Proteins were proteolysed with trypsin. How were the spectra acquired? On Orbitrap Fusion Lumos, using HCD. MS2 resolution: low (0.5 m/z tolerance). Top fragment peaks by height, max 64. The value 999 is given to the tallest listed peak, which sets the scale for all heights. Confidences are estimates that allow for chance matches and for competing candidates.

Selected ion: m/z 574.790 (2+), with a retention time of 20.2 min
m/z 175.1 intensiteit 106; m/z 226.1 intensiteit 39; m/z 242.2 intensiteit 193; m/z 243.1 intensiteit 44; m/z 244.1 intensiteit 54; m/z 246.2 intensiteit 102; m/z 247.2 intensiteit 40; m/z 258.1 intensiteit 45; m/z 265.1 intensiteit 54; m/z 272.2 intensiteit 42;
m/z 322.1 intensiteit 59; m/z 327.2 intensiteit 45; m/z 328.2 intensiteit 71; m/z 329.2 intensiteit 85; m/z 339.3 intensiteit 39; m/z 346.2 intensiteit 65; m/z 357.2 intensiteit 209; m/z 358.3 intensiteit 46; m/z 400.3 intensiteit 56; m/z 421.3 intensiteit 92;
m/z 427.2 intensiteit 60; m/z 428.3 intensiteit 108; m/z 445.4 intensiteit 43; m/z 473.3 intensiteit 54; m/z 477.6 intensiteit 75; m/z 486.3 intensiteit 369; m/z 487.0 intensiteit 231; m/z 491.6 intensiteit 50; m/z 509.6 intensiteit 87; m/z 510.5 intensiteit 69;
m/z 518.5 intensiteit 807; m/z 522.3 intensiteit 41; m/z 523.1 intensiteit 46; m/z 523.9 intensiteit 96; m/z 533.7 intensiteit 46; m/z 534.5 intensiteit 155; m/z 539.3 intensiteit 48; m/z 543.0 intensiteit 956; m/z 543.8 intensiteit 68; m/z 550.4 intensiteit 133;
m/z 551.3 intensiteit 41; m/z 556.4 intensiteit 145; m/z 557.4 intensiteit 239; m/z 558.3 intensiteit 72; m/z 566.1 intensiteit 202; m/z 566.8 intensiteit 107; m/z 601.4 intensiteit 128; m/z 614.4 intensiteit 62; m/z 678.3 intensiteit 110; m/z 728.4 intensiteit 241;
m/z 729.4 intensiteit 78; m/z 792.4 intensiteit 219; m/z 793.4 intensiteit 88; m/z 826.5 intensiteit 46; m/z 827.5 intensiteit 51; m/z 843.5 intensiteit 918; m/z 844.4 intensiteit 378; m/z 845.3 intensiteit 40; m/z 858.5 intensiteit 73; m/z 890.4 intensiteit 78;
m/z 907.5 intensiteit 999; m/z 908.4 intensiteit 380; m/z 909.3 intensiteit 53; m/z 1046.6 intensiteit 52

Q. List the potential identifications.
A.
  LKDNQEVM[Oxidation]R [high]

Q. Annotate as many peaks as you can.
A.
* 175.1 = y1+
* 242.2 = b2+
* 322.1 = y2+
* 329.2 = a3+
* 339.3 = b3-H2O+
* 357.2 = b3+
* 358.3 = b3+ isotope
* 421.3 = y3+
* 518.5 = y8++
* 550.4 = y4+
* 551.3 = y4+ isotope
* 566.1 = precursor-H2O++
* 678.3 = y5+
* 728.4 = b6+
* 729.4 = b6+ isotope
* 792.4 = y6+
* 793.4 = y6+ isotope
* 827.5 = b7+
* 890.4 = y7-NH3+
* 907.5 = y7+
* 908.4 = y7+ isotope

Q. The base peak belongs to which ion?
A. Peak at m/z 907.5, assigned y7+: the last 7 residues (DNQEVMR), charge 1+.

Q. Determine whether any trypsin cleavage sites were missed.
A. It contains 1, located after K2.